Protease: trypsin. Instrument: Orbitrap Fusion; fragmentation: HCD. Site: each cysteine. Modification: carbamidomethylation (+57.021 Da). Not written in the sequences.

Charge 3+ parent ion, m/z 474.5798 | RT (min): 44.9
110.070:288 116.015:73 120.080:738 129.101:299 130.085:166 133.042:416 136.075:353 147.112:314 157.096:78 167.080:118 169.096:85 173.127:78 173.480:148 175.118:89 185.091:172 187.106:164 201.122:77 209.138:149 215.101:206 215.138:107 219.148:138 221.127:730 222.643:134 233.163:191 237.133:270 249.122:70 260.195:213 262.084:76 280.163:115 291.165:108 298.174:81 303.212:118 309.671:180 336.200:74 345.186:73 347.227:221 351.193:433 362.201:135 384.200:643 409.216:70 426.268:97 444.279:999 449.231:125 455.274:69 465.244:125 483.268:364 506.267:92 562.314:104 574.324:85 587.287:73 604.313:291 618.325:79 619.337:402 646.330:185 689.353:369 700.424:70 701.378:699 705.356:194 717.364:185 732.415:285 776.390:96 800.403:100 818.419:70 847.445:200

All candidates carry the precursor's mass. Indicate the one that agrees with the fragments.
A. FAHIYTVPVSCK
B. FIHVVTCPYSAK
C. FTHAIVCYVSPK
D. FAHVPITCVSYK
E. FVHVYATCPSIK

E, which is FVHVYATCPSIK.

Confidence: 99%
Peak assignments: y4+ 444.279; imm F 120.080; b3+ 384.200; imm C(cam) 133.042; b4+ 483.268; imm Y 136.075; y1+ 147.112; y1-H2O+ 129.101; y5+ 604.313; imm H 110.070; internal VH 237.133; y3+ 347.227; y2+ 260.195; y6+ 705.356; b5+ 646.330; b6+ 717.364; internal PS 185.091; y1-NH3+ 130.085; internal VH-CO 209.138; a2+ 219.148; y4++ 222.643; internal PS-H2O 167.080; internal PSI-H2O 280.163; b7-H2O+ 800.403; y4-H2O+ 426.268; y7+ 776.390; internal PSI 298.174; internal PS-CO 157.096; internal SI-CO 173.127; internal SI 201.122; internal TC 262.084; internal VHV 336.200; y5-NH3+ 587.287; b7+ 818.419; a4+ 455.274
Apparently also in the isolation window: VDLGLSAGSK/2 at m/z 473.76, with b2+ 215.101; y3+ 291.165; y4+ 362.201; y5+ 449.231; y6+ 562.314; y7+ 619.337; y8+ 732.415; y9+ 847.445